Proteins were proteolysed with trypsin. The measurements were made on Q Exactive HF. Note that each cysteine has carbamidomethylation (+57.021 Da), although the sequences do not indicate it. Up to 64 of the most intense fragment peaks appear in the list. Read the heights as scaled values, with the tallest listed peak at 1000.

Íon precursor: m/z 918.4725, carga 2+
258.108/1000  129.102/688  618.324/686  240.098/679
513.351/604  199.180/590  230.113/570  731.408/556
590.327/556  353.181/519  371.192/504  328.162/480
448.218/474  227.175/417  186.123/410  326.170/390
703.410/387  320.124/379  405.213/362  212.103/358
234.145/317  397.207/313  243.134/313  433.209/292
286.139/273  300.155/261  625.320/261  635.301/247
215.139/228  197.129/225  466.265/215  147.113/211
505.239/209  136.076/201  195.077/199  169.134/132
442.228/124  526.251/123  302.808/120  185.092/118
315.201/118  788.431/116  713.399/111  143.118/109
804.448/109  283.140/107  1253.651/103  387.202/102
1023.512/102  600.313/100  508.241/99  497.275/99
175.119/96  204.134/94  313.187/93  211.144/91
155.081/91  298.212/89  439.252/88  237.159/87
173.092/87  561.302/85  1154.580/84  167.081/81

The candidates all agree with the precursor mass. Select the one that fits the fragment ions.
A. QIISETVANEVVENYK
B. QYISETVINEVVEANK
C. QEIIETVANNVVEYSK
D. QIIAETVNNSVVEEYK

Which one? C, QEIIETVANNVVEYSK. Match counts for b and y ions: 1 for A, 2 for B, 8 for C and 1 for D.

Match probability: 99%
Fragment assignments: y1 at 147.113, y2 at 234.145, y3 at 397.207, y4 at 526.251, y5 at 625.320, y9 at 1023.512, b2 at 258.108, b3 at 371.192, y1-H2O at 129.102, y4-H2O at 508.241, b2-H2O at 240.098, b3-H2O at 353.181, b4-H2O at 466.265, a2 at 230.113, int. NVV at 313.187, int. NNV at 328.162, int. NVVE at 442.228, imm Y at 136.076